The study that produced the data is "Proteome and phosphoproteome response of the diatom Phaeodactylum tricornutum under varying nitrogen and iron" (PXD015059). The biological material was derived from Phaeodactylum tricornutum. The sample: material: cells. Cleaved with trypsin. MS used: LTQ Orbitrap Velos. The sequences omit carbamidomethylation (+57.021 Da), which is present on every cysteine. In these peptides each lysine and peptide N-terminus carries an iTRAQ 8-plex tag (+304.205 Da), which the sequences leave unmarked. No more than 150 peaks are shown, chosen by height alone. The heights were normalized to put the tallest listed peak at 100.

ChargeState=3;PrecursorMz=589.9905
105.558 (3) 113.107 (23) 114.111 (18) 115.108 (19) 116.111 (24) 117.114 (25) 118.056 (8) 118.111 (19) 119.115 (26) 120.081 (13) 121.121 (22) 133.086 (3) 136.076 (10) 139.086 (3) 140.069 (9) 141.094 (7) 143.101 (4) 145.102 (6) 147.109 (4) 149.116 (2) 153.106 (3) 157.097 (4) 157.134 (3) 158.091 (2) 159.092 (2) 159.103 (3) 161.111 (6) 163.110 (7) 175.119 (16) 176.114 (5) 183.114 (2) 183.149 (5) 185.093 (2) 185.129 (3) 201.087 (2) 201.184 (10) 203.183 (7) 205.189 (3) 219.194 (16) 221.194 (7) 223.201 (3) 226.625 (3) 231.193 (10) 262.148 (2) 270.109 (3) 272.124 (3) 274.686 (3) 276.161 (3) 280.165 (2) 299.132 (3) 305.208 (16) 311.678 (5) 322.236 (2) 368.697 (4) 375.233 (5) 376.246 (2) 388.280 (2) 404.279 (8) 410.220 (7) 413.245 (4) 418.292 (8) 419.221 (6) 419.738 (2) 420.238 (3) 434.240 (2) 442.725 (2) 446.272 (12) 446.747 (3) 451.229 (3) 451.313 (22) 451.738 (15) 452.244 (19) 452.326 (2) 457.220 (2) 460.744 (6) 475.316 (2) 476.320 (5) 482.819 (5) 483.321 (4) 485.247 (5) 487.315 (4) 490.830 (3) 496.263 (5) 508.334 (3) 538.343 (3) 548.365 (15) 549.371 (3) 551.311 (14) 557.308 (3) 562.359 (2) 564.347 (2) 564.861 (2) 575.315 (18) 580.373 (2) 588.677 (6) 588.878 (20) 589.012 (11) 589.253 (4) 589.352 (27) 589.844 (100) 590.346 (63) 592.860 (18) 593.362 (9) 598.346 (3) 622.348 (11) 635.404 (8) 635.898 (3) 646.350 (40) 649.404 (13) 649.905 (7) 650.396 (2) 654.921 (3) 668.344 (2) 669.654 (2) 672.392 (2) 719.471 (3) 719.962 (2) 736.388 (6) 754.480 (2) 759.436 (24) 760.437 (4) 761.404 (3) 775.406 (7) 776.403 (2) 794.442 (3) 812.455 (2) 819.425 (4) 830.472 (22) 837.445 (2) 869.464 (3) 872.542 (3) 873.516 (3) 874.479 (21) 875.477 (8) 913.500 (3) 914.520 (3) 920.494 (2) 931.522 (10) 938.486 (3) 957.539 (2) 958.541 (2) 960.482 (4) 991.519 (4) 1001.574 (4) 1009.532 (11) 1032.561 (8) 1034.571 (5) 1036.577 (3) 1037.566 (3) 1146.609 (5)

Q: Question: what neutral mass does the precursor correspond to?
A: 1766.950 Da, which is the difference m/z − 1.00728 multiplied by 3.

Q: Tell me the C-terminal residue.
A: It is arginine (R).

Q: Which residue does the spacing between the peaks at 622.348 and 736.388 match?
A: Observed 114.040, residue mass 114.043, matched to asparagine (N).

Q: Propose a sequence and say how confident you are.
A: M[Oxidation]VANTTAIAEALSR
Match probability: 99%
Also possible: none

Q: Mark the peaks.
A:
mz,ion
113.107,reporter
114.111,reporter
115.108,reporter
116.111,reporter
117.114,reporter
118.111,reporter
119.115,reporter
121.121,reporter
158.091,y(1)-NH3
175.119,y(1)
262.148,y(2)
272.124,internal-AEA
375.233,y(3)
446.272,y(4)
452.244,b(1)
487.315,b(2)-CH4SO
551.311,b(2)
557.308,y(5)-H2O
575.315,y(5)
622.348,b(3)
646.350,y(6)
672.392,b(4)-CH4SO
736.388,b(4)
759.436,y(7)
760.437,y(7) iso1
812.455,y(8)-H2O
819.425,b(5)-H2O
830.472,y(8)
837.445,b(5)
913.500,y(9)-H2O
920.494,b(6)-H2O
931.522,y(9)
938.486,b(6)
991.519,b(7)-H2O
1009.532,b(7)
1032.561,y(10)
1146.609,y(11)

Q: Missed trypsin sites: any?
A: No site was missed.

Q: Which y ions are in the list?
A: y1, y2, y3, y4, y5, y6, y7, y8, y9, y10 and y11.

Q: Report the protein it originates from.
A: Tubulin alpha chain (PHATRDRAFT_54534, B7G0C3), residues 377 to 390.

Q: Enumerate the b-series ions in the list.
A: b1, b2, b3, b4, b5, b6 and b7.